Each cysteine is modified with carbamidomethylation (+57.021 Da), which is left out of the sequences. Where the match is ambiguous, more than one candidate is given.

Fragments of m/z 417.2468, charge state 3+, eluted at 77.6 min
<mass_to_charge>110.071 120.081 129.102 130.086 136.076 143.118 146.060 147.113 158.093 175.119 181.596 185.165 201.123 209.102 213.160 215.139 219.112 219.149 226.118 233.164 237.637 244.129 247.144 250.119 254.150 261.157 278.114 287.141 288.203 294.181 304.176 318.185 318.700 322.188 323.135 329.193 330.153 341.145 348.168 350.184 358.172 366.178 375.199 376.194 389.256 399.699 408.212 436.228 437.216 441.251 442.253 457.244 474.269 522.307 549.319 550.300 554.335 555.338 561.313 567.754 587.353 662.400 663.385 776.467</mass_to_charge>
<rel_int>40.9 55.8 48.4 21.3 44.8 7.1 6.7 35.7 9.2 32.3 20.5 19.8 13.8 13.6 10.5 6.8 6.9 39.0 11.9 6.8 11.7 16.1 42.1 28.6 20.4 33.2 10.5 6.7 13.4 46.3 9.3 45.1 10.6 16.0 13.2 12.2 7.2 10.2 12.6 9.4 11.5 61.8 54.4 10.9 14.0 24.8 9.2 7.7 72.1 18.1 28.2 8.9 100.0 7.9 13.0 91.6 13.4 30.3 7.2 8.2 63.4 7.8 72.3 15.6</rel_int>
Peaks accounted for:
ion	m/z
y1 +K	147.113
y2 +N	261.157
y3 +N	375.199
y4 +V	474.269
y4++	237.637
y5 +L	587.353
y5++	294.181
b3 +N(+0.98)LH	366.178
b4 +A	437.216
b4++	219.112
b5 +L	550.300
b6 +I	663.385
b7 +L	776.467
y1-H2O	129.102
y1-NH3	130.086
y2-NH3	244.129
y3-NH3	358.172
y4-NH3	457.244
b3-H2O	348.168
a2	201.123
a5	522.307
int LV-CO	185.165
int HA	209.102
int LV	213.160
int LHA	322.188
immonium H	110.071
Top candidate: N(+0.98)LHALILVNNK
Confidence in the match: high, 98%
Alternatives: nothing close
PTMs: deamidation on N1
Calculated monoisotopic mass: 1248.7190 Da
Precursor error: -0.4 ppm
Intensity explained: 57%
Bond coverage: 8 of 10
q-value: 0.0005
From protein: Decorin (DCN, P07585)
Location: 106-116
Observed mass: 1248.719 Da
Residues whose order the peaks leave open: N1-H3

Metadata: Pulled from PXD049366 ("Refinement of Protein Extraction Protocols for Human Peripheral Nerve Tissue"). Organism of origin: Homo sapiens. Sample details: material: sural nerve tissue, fresh frozen; extract: RIPA buffer then 8 M urea, Bullet Blender; dose: 4700 µg tissue. The digestion used trypsin. The spectra come from Orbitrap Eclipse, and fragmentation was by HCD.